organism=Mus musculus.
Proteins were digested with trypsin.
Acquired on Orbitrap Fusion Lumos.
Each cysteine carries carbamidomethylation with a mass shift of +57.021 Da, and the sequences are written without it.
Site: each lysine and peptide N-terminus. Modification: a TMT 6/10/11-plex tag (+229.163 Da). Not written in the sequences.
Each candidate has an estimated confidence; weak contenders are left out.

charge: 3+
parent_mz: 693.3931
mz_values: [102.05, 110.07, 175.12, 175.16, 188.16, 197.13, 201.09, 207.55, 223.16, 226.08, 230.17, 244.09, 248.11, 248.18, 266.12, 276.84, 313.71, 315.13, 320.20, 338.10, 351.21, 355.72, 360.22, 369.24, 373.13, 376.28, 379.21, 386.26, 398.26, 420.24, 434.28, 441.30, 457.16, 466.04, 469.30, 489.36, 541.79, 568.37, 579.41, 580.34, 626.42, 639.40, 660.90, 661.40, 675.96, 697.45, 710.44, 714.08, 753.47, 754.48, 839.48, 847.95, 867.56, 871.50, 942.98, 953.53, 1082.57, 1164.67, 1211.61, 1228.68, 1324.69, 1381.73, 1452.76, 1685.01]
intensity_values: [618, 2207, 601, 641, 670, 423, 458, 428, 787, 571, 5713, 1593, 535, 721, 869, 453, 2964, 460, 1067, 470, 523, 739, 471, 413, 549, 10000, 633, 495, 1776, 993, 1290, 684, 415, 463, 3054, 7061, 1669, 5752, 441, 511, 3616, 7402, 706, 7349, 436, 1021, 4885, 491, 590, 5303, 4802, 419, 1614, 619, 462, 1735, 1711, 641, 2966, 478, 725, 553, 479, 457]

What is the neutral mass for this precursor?
Subtract 1.00728 from the m/z and multiply the result by 3: 2077.157 Da.

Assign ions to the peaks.
376.28 y1, 489.36 y2, 626.42 y3, 313.71 y3^2, 697.45 y4, 754.48 y5, 867.56 y6, 434.28 y6^2, 398.26 b2, 469.30 b3, 568.37 b4, 639.40 b5, 710.44 b6, 839.48 b7, 953.53 b8, 1082.57 b9, 1211.61 b10, 1324.69 b11, 1452.76 b13, 441.30 a3, 201.09 int AE, 226.08 int EN-H2O, 244.09 int EN, 266.12 int GAH, 315.13 int AEN, 373.13 int ENE, 379.21 int IGAH, 102.05 imm E, 110.07 imm H, 230.17 intact tag

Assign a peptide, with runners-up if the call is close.
* PAAVAAENEEIGAHIK, probability 99%

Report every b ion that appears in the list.
b2, b3, b4, b5, b6, b7, b8, b9, b10, b11 and b13.

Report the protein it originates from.
Talin-1 (Tln1, P26039), residues 1902 to 1917.

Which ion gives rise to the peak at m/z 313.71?
The ion y3^2 accounts for m/z 313.71: the last 3 residues (HIK), charge 2+.